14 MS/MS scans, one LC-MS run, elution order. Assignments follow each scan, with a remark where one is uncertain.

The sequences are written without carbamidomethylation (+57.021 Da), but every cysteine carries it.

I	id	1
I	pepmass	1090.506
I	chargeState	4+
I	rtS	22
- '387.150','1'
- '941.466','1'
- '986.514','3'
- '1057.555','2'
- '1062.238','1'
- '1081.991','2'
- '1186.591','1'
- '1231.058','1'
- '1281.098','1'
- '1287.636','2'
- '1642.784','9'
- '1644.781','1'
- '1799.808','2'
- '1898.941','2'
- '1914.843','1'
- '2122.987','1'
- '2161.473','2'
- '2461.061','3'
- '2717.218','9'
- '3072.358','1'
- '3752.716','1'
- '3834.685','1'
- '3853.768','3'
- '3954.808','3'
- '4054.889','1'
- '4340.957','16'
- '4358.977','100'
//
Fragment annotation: no ion series assigned
Hits: unidentified
Neutral mass: 4357.995 Da

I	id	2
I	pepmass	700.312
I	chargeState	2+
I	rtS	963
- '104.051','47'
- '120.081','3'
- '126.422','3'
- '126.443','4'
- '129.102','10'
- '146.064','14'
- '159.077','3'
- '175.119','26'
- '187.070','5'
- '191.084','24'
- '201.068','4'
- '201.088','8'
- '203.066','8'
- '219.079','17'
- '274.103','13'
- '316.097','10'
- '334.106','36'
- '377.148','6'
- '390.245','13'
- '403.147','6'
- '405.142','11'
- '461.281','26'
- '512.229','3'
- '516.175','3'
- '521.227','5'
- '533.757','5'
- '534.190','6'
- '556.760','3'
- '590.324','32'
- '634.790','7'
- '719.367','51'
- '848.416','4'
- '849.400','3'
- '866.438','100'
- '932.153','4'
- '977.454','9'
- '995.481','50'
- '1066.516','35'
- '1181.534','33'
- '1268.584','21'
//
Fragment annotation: no ion series assigned
Hits: no confident match
Neutral mass: 1398.609 Da

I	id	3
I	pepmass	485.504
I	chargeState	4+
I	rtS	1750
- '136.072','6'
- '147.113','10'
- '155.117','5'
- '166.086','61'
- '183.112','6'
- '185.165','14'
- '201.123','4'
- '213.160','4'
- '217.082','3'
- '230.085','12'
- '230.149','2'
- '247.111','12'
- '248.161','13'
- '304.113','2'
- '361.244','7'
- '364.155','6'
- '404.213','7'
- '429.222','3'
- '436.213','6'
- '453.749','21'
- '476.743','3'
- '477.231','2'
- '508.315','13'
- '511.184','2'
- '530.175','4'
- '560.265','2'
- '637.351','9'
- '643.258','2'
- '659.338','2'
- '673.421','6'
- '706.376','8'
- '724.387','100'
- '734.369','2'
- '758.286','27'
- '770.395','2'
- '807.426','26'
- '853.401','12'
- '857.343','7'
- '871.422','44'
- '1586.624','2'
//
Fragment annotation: no ion series assigned
Hits: no confident match
Neutral mass: 1937.987 Da
Several fragments fit a peptide of similar m/z: VM[Oxidation]SEFLTK/2 at m/z 485.75, with 147.113 [y1], 247.111 [b2], 248.161 [y2], 361.244 [y3], 508.315 [y4], 637.351 [y5], 724.387 [y6], 871.422 [y7]

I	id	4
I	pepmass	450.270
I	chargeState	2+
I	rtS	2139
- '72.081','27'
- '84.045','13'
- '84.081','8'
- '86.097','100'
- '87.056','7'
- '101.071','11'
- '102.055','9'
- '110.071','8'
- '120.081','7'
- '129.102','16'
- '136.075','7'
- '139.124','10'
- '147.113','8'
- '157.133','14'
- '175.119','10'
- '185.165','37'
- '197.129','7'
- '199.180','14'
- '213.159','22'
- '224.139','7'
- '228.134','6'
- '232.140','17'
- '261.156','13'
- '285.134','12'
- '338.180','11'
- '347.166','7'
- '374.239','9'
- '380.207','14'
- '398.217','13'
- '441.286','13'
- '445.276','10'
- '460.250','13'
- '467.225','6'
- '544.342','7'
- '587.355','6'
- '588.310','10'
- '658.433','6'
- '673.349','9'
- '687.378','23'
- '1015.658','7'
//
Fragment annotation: 175.119 [y1], 588.310 [y5], 687.378 [y6], 213.159 [b2], 185.165 [a2], 72.081 [imm. V], 84.045 [imm. Q-NH3], 86.097 [imm. L/I], 101.071 [imm. Q]
Hits: {"LVVDIGQR": 0.50, "something else": 0.50}
Neutral mass: 898.525 Da

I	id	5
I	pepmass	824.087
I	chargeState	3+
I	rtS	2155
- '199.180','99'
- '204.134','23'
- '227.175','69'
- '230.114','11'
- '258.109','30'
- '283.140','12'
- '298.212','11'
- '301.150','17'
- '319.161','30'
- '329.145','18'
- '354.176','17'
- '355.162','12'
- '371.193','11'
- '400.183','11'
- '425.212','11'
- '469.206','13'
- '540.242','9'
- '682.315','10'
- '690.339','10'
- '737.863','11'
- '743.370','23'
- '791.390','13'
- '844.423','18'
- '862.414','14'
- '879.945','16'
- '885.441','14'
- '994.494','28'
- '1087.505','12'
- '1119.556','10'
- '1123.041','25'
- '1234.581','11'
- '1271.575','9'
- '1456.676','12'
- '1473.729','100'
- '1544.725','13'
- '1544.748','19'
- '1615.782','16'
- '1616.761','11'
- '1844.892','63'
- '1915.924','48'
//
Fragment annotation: no ion series assigned
Hits: unidentified
Neutral mass: 2469.239 Da

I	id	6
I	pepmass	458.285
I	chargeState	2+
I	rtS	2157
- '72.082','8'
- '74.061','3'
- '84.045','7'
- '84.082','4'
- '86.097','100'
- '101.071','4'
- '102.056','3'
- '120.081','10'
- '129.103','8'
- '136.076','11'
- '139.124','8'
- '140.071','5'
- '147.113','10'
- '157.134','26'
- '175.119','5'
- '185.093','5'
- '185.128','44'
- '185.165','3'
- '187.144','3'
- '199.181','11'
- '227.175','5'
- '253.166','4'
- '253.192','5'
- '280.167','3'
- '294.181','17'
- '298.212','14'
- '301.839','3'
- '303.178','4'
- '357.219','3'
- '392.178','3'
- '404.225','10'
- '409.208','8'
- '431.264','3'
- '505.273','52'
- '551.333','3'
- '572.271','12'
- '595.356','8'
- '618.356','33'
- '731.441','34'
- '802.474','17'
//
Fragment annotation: 175.119 [y1], 618.356 [y5], 731.441 [y6], 802.474 [y7], 185.128 [b2], 298.212 [b3], 357.219 [y6-H2O²⁺], 157.134 [a2], 84.082 [imm. K-NH3], 86.097 [imm. L/I]
Hits: {"IALSKIDR": 0.45, "something else": 0.55}
Neutral mass: 914.555 Da

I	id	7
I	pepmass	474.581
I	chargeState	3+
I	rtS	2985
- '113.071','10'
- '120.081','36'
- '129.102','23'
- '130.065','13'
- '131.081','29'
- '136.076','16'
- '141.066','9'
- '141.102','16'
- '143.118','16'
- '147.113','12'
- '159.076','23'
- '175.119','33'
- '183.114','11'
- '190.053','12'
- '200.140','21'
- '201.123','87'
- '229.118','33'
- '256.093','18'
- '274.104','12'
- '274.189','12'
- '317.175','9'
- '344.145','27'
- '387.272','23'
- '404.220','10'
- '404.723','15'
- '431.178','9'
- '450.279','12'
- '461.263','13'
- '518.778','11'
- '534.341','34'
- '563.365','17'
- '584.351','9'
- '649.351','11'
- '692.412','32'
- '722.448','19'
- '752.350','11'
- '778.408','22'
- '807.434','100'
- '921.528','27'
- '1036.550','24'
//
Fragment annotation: no ion series assigned
Hits: not identified
Neutral mass: 1420.721 Da

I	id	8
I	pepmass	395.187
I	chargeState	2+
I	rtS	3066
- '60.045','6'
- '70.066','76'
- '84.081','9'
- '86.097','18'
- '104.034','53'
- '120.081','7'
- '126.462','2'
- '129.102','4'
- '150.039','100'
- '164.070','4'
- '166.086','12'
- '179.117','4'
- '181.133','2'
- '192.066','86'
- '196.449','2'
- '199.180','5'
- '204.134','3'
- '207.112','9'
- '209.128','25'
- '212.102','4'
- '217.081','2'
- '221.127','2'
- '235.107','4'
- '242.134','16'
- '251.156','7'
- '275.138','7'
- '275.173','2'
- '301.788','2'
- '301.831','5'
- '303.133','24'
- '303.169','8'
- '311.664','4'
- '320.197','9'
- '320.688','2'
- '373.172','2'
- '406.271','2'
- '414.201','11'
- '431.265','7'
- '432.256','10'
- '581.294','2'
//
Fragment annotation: no ion series assigned
Hits: no reliable match
Neutral mass: 788.359 Da

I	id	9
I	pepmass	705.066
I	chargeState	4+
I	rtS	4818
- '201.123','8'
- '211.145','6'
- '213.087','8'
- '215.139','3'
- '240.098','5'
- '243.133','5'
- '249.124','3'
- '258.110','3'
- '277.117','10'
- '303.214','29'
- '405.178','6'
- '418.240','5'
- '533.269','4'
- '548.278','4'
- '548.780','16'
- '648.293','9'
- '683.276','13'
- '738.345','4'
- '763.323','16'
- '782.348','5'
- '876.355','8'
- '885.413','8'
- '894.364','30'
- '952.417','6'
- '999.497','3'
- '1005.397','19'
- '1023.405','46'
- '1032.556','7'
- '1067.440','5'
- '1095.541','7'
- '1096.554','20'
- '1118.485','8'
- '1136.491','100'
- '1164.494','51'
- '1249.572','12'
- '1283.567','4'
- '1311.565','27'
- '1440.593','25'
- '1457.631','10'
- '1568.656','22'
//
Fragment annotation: no ion series assigned
Hits: no peptide assigned
Neutral mass: 2816.235 Da

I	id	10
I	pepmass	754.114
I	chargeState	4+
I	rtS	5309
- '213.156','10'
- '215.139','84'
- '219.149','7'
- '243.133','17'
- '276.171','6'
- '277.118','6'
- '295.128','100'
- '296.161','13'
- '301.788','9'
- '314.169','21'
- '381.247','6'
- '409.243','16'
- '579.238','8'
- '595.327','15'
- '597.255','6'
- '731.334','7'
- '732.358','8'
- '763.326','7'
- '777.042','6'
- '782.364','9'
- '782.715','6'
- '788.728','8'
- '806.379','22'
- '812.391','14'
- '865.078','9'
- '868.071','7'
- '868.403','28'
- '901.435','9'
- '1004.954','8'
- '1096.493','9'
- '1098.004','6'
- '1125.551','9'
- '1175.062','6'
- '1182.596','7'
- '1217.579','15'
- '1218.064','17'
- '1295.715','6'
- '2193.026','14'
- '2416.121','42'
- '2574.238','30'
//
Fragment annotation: no ion series assigned
Hits: no reliable match
Neutral mass: 3012.427 Da

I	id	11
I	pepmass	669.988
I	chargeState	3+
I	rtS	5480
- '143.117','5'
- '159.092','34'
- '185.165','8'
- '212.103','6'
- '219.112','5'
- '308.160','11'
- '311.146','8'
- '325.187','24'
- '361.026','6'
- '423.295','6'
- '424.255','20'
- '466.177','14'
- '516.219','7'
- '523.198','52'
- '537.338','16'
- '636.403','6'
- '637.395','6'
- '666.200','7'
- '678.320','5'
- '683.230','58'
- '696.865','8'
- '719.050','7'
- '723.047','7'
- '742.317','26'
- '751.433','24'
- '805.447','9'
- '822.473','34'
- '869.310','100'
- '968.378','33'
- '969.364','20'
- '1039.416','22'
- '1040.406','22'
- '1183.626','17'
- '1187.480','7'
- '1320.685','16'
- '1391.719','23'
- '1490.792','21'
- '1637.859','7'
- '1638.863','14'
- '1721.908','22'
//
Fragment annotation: no ion series assigned
Hits: none found
Neutral mass: 2006.942 Da

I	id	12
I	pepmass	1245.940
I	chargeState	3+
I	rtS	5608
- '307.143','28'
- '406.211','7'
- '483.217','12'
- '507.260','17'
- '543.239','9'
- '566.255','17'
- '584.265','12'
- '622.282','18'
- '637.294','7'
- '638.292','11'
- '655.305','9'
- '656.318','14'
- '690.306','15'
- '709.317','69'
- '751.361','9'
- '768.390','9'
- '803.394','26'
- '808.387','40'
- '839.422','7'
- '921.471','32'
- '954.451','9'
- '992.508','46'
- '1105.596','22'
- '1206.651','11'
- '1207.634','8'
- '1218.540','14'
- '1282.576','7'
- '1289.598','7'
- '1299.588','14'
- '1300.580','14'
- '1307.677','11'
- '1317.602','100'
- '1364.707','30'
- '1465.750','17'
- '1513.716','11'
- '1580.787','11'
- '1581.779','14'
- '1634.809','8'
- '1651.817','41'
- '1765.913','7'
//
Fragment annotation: no ion series assigned
Hits: no reliable match
Neutral mass: 3734.798 Da
Several fragments fit a peptide of similar m/z: FPSESAAINGENVPVDGNTAIADTGTTLALVSDTVCK/3 at m/z 1245.61, with 307.143 [y2], 406.211 [y3], 507.260 [y4], 622.282 [y5], 690.306 [b7], 709.317 [y6], 803.394 [b8], 808.387 [y7], 921.471 [y8], 992.508 [y9], 1105.596 [y10], 1364.707 [y13], 1465.750 [y14], 1580.787 [y15], 1651.817 [y16]

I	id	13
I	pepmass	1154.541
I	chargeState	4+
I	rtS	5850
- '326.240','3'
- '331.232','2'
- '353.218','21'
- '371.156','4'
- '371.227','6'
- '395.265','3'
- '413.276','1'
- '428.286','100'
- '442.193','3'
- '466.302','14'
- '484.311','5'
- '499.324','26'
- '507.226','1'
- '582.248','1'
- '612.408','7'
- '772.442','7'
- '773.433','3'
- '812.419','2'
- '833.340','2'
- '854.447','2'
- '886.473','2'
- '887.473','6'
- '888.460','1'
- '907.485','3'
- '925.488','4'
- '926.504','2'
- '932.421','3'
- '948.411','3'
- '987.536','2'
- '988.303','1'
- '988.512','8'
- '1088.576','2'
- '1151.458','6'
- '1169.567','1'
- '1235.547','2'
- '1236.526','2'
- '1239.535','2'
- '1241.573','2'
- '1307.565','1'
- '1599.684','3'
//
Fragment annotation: no ion series assigned
Hits: unassigned
Neutral mass: 4614.135 Da

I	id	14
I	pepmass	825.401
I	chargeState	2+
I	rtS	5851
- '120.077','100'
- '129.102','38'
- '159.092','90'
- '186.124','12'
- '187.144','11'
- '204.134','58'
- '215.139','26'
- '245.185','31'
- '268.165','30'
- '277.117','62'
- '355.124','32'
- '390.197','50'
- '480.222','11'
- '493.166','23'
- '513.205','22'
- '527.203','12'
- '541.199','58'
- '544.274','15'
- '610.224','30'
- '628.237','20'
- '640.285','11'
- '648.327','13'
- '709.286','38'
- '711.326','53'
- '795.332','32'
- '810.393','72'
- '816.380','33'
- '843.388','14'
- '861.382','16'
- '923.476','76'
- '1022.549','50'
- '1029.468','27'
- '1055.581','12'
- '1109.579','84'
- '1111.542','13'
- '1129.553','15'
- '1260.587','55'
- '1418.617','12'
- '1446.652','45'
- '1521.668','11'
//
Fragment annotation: no ion series assigned
Hits: no peptide assigned
Neutral mass: 1648.787 Da

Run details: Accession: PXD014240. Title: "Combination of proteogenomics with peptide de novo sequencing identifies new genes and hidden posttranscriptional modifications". This sample is of Sordaria macrospora origin. Sample conditions: strain: R19027 (wild type); genotype: wild type; genome: PRJNA391581; material: mycelium; time: 7 days; medium: BMM liquid medium; method: trypsin digestion, pH 8. The peptides come from proteins digested with trypsin.